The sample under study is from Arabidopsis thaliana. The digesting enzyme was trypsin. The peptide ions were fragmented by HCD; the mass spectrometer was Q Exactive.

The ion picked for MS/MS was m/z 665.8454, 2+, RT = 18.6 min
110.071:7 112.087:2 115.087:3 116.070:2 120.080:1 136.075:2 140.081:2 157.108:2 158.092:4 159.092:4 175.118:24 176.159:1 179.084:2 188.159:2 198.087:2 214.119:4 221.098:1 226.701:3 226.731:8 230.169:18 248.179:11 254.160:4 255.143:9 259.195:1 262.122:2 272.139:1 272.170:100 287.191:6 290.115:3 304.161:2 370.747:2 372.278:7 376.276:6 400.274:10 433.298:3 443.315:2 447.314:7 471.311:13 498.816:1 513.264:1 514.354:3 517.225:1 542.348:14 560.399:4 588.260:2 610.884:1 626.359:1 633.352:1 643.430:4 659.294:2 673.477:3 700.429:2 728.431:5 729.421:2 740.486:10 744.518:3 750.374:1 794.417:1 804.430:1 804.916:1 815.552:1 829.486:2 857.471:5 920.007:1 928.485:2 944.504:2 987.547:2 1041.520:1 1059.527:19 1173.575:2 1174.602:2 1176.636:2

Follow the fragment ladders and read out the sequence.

Precursor record: m/z 665.8454 | charge 2+ | neutral mass 1329.676 Da.

b ladder from the N-terminus, baseline proton = 1.007:
b1 287.191: +286.184 = G with the terminal +229.16
b2 400.274: +113.083 = L/I
b3 471.311: +71.037 = A
b4 542.348: +71.037 = A
b5 728.431: +186.083 = W
b6 857.471: +129.040 = E
b7 944.504: +87.033 = S
b8 1059.527: +115.023 = D
Difference between MH+ less water and the last b ion: 253.15 = a gap consistent with P + R

So far the sequence reads [+229.1629]-GLAAWESD<gap 253.15>, with masses in place of the unread parts. Any L could be I.

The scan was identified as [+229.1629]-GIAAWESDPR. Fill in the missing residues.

Gap 253.15 -> PR (253.154)
The peptide's calculated mass is 1329.688 Da.

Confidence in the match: firm
Peak assignments: y2+ (272.170), y1+ (175.118), b8+ (1059.527), whole tag (230.169), b4+ (542.348), b3+ (471.311), b2+ (400.274), y2-NH3+ (255.143), a2+ (372.278), b1+ (287.191), b6+ (857.471), b5+ (728.431), y2-H2O+ (254.160), y1-NH3+ (158.092), imm. W (159.092), a4+ (514.354), b7+ (944.504), a5+ (700.429), imm. R-NH3 (112.087), y1-H2O+ (157.108), a3+ (443.315), a6+ (829.486), b8-H2O+ (1041.520), a1+ (259.195)